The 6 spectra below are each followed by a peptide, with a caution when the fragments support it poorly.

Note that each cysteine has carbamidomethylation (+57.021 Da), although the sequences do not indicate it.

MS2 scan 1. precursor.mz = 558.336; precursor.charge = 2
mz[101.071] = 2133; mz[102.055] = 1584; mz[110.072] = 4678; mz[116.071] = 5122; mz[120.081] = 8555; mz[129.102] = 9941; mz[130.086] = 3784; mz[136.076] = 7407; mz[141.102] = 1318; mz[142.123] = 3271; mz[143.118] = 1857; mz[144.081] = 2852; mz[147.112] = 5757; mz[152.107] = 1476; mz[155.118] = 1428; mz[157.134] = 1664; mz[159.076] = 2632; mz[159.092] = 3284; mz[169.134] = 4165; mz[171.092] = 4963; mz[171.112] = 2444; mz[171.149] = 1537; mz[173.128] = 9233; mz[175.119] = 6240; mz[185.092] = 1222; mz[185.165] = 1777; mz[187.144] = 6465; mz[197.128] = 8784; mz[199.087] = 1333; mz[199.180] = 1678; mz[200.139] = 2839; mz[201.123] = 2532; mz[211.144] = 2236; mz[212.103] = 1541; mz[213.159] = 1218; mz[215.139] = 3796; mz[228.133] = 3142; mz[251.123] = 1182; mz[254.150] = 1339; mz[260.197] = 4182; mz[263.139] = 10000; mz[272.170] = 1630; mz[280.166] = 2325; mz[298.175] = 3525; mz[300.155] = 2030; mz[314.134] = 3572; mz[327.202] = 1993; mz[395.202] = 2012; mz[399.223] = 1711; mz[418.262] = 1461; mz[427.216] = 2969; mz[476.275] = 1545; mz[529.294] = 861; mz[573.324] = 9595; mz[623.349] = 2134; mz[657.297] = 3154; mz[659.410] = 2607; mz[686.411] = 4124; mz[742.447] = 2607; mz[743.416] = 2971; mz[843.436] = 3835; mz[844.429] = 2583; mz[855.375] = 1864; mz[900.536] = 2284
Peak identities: nothing assigned
Interpretation: no confident match

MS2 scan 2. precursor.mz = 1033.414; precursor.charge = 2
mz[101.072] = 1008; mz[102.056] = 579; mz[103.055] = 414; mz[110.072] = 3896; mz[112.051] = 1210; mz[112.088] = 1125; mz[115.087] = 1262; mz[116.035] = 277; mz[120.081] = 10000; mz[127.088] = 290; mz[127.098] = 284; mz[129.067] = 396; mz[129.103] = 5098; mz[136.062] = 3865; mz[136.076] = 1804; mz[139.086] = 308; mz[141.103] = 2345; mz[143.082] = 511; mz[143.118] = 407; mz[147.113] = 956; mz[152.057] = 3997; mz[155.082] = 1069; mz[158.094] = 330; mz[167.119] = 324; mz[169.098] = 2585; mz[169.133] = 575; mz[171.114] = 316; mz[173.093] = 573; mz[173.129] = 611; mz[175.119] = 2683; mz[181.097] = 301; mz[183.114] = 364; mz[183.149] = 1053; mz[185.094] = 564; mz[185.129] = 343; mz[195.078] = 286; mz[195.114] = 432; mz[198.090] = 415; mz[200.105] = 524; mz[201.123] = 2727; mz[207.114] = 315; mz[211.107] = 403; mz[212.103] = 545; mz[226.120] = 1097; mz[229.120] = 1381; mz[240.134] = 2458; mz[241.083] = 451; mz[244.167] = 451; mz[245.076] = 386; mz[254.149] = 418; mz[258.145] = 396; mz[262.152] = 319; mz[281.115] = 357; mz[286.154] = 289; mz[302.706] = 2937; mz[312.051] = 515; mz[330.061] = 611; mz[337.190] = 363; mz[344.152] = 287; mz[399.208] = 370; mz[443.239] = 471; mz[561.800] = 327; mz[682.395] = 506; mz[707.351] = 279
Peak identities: nothing assigned
Interpretation: no reliable match

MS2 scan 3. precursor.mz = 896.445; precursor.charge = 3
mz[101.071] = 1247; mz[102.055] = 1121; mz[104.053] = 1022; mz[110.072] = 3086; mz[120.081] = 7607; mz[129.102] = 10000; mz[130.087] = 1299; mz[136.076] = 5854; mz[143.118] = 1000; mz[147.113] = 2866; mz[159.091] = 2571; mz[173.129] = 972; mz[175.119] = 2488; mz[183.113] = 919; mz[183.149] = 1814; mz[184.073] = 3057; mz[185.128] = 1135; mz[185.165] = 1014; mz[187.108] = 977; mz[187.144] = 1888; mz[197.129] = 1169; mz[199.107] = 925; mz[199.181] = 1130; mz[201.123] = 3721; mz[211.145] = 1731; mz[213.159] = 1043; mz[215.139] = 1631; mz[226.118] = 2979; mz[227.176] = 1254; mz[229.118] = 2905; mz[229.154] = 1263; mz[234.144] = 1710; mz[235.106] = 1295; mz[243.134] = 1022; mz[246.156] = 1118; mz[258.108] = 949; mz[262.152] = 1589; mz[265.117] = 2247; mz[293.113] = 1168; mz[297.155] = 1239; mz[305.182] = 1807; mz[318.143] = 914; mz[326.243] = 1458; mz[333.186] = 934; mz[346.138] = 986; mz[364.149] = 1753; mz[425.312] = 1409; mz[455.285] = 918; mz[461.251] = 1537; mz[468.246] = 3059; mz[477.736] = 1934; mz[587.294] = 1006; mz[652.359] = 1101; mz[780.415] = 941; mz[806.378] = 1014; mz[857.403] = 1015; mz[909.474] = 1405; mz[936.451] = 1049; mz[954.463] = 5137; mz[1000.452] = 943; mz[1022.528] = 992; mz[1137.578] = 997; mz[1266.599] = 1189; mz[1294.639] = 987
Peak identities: nothing assigned
Interpretation: no confident match

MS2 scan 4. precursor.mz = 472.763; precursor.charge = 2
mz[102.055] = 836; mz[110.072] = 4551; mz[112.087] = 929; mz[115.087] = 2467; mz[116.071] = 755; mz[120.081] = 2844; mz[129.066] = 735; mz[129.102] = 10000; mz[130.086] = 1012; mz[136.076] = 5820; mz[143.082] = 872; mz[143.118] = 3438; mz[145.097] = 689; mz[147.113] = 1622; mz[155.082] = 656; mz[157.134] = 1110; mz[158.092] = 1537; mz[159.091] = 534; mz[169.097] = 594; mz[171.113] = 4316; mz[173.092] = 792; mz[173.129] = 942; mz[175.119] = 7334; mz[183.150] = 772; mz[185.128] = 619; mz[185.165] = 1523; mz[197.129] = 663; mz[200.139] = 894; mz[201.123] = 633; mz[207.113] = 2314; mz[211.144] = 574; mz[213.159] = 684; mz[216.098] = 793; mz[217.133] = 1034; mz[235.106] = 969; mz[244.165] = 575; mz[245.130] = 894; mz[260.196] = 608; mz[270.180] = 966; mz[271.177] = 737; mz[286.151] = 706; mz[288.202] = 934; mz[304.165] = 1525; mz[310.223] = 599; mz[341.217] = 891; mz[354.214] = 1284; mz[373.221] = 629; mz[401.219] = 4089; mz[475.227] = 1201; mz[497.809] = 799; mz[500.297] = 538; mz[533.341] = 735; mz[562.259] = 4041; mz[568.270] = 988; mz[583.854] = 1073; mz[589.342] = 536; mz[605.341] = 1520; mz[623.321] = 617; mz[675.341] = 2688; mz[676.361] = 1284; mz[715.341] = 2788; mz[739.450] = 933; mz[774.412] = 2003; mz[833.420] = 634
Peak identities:
  175.119 y1+
  475.227 y5+
  562.259 y6+
  675.341 y7+
  774.412 y8+
  171.113 b2+
  270.180 b3+
  158.092 y1-NH3+
  143.118 a2+
  216.098 int. SGA
  112.087 Imm-R-NH3
Interpretation: AVVLSGAGDR
Estimated probability: 85%
Runners-up: something else, probability 15%
Monoisotopic mass: 943.5087 Da
Stretches of unproven order: A1-V2, G6-D9

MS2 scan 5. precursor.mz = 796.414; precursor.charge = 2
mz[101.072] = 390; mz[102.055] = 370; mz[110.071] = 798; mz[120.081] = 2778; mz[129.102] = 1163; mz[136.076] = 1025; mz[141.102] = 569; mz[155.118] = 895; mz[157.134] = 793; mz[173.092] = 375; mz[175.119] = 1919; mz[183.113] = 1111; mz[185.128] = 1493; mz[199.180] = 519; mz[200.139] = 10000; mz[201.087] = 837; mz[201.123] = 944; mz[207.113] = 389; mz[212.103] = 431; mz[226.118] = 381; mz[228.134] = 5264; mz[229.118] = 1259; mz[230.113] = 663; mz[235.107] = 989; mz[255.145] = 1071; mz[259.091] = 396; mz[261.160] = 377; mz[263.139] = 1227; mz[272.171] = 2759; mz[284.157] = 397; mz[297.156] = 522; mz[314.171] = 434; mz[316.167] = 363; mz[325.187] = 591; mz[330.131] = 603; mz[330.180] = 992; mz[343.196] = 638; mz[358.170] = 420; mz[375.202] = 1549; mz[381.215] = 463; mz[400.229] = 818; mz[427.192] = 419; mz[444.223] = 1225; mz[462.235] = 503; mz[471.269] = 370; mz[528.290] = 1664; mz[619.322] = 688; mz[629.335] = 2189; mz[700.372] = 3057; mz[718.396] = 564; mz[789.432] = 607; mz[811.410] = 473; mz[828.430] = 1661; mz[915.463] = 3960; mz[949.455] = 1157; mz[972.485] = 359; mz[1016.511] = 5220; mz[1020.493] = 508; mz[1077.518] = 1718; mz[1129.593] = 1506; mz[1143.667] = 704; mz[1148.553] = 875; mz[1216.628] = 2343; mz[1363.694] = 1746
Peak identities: nothing assigned
Interpretation: no confident match

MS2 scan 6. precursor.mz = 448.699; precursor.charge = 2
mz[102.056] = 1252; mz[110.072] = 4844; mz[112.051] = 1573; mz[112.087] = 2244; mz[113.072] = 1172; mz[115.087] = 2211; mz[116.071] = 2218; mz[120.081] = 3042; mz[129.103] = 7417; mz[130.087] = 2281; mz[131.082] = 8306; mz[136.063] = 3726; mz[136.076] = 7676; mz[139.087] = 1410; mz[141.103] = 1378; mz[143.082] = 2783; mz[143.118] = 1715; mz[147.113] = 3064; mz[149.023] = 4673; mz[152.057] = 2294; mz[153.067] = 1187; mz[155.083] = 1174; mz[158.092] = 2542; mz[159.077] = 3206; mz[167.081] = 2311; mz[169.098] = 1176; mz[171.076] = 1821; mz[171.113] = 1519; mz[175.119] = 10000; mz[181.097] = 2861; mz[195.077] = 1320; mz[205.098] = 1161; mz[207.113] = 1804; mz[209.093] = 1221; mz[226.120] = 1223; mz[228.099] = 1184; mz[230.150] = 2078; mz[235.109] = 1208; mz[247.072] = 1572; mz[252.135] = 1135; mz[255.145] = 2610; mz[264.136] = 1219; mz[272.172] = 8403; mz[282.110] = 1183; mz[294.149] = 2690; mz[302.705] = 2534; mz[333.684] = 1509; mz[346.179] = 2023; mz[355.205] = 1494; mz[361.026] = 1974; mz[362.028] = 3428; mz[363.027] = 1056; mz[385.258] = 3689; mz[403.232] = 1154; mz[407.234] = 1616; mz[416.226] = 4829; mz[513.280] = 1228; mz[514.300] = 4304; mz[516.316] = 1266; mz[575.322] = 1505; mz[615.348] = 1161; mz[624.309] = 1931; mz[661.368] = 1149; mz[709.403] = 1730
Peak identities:
  175.119 y1+
  272.172 y2+
  385.258 y3+
  514.300 y4+
  615.348 y5+
  158.092 y1-NH3+
  255.145 y2-NH3+
  624.309 b7-H3PO4+
  102.056 Imm-E
  112.087 Imm-R-NH3
Interpretation: GGS(+79.97)TEIPR
Estimated probability: 85%
Runners-up: something else, probability 15%
Monoisotopic mass: 895.3801 Da
Stretches of unproven order: G1-S3

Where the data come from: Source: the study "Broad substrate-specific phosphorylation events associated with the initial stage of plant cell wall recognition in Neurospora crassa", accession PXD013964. Sample from Neurospora crassa. The proteins were cleaved with trypsin. Instrument: Q Exactive.